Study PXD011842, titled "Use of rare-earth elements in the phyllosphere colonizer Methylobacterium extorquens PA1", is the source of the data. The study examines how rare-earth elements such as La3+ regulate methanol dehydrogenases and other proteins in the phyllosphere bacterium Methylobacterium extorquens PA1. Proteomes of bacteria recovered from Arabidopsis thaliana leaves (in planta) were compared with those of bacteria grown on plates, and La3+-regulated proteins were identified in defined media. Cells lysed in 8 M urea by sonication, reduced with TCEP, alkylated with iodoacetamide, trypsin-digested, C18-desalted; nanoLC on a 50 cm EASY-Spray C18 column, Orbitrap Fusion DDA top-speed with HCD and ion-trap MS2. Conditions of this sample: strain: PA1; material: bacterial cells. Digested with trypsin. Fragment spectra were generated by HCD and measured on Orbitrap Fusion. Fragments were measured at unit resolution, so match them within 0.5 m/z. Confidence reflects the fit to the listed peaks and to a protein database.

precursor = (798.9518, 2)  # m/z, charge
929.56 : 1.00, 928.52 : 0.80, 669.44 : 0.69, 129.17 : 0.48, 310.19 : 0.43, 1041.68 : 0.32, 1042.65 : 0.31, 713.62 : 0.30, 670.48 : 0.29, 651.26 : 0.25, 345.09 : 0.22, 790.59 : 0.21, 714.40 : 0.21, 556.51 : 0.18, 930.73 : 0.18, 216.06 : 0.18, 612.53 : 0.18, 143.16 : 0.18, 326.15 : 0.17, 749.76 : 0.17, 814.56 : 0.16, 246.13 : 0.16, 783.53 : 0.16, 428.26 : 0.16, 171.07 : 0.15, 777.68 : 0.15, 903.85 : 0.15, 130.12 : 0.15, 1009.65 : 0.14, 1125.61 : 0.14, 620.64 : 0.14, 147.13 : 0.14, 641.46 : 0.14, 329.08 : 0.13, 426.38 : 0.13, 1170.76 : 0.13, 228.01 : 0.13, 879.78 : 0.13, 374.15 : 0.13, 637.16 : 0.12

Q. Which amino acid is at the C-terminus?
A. Lysine (K)

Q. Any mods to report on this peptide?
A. Modifications to report: none.

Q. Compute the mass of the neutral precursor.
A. Neutral mass = 2 × (m/z − 1.00728) = 1595.889 Da.

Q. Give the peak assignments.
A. y1 +K = 147.13; y2 +V = 246.13; y3 +Q = 374.15; y8 = 928.52; y9 +L = 1041.68; y14++ = 749.76; b2 +VA = 171.07; b5 +AGE = 428.26; b7 +KL = 669.44; b12++ = 612.53; y1-H2O = 129.17; y7-NH3 = 814.56; a2 = 143.16; b7 13C = 670.48

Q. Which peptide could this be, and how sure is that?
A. VAAGEKLPLTQDQVK (0.99)

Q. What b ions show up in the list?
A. b2, b5, b7 and b12.

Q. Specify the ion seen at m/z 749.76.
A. Ion: y14++. m/z: 749.76. Corresponds to the last 14 residues (AAGEKLPLTQDQVK), charge 2+.

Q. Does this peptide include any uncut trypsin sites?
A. No cut occurred after K6, so the count is 1.